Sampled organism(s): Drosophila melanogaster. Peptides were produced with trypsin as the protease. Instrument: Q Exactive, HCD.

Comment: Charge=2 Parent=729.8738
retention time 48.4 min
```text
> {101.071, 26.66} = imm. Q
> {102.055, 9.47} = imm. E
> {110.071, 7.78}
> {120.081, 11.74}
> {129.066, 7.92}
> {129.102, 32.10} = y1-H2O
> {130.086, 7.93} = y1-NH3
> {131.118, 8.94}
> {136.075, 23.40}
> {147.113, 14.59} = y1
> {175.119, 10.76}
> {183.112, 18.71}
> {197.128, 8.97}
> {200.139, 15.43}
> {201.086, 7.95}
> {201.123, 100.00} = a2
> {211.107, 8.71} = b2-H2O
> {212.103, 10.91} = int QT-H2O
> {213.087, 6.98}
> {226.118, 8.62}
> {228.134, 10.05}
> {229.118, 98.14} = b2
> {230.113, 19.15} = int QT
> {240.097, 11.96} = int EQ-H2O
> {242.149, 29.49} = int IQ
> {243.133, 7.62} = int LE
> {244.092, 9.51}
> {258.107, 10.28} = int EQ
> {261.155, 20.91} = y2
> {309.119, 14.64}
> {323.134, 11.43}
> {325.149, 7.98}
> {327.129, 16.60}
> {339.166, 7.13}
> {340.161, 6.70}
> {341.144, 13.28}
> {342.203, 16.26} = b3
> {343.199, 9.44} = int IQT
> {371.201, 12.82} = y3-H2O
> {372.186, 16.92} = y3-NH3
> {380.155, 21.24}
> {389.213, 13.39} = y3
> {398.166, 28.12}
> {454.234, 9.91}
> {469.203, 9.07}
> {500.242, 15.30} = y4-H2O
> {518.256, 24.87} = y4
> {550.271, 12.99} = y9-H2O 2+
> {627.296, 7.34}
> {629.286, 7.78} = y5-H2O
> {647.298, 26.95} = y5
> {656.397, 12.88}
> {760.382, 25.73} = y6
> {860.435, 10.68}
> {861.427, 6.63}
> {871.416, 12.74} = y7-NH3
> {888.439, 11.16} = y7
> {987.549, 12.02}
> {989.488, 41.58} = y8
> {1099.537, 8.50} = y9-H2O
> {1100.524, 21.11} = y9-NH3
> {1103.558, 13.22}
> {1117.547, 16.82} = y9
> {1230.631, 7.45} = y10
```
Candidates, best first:
1) DLIQTQLEEQNK 0.99
Modified residues: none
Elemental formula: C61H103N17O24
Monoisotopic mass: 1457.7362 Da
Error: -2.2 ppm
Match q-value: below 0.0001
Protein match: Survival of motor neuron-related-splicing factor 30 (Spf30, Q95RI7)
Residues: 44-55
Residues whose order the peaks leave open: D1-L2